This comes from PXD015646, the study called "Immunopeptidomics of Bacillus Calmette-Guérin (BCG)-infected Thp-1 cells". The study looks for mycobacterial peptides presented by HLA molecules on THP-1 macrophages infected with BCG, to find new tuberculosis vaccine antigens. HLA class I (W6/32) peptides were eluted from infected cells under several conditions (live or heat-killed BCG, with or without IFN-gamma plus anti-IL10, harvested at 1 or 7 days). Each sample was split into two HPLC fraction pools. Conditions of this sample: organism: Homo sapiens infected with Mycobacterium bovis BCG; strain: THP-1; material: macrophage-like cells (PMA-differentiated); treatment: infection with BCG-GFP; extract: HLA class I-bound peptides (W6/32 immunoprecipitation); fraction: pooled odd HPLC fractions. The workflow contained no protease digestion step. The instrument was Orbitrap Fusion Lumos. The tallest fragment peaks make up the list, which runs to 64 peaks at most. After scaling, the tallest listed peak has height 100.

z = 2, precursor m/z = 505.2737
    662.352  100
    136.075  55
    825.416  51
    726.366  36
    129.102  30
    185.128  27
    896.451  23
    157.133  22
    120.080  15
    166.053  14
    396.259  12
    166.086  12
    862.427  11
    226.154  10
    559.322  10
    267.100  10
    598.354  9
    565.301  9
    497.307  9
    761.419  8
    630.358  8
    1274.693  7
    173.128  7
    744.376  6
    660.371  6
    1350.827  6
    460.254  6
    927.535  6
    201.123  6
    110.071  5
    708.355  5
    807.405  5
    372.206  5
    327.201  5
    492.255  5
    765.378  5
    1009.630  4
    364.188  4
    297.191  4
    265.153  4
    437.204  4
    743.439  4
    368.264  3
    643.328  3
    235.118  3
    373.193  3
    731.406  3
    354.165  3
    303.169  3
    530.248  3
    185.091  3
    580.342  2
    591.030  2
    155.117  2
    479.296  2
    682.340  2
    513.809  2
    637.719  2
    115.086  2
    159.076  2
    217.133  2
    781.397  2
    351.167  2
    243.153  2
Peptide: IAYPKAVTM[Oxidation], high
Mods: oxidation on M9
Formula: C46H76N10O13S
Backbone bonds with an ion: 7 of 8
Neutral mass: 1008.533 Da
Order not shown by the fragments: A6-V7
Marked peaks: imm. Y at 136.075, a2 at 157.133, y1 at 166.053, int. VT-CO at 173.128, b2 at 185.128, int. VT at 201.123, int. PK at 226.154, y2 at 267.100, int. PKA at 297.191, int. PKAV at 396.259, y4 at 437.204, int. AYPK at 460.254, int. PKAVT at 497.307, y5 at 565.301, y6-CH4SO at 598.354, y6 at 662.352, b7 at 743.439, y7-CH4SO at 761.419, y7-H2O at 807.405, y7 at 825.416, y8 at 896.451